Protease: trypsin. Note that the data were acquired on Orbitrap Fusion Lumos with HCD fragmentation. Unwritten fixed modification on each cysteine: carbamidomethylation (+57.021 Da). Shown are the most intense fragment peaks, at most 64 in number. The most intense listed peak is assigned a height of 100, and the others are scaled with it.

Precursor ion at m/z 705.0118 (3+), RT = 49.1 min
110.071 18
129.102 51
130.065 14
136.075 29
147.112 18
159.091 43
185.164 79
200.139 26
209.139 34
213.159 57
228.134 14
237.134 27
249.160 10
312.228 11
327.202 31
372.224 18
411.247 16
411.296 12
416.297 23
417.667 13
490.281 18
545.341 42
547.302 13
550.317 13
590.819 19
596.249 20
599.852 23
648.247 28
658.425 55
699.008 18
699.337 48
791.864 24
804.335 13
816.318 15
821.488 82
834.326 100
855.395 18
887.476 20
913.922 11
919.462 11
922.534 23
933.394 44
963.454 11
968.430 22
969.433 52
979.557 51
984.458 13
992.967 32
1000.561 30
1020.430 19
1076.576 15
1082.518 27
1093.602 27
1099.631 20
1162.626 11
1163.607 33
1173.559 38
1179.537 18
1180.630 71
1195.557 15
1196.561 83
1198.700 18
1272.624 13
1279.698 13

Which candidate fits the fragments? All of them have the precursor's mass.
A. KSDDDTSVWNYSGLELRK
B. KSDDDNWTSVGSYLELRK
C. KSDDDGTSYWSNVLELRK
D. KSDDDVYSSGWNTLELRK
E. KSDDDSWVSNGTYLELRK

Final answer: E, KSDDDSWVSNGTYLELRK. b and y ions matched: 5 for A, 7 for B, 5 for C, 5 for D and 21 for E.

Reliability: 99%
Fragment matches:
147.112 y1
416.297 y3
545.341 y4
658.425 y5
821.488 y6
411.247 y6++
922.534 y7
979.557 y8
490.281 y8++
1093.602 y9
547.302 y9++
1180.630 y10
590.819 y10++
1279.698 y11
992.967 y17++
648.247 b6
834.326 b7
417.667 b7++
933.394 b8
1020.430 b9
596.249 b11++
129.102 y1-H2O
200.139 y3-NH3++
1076.576 y9-NH3
1162.626 y10-H2O
1163.607 y10-NH3
984.458 y17-NH3++
816.318 b7-H2O
699.008 precursor-H2O+++
699.337 precursor-NH3+++
136.075 Y immonium
159.091 W immonium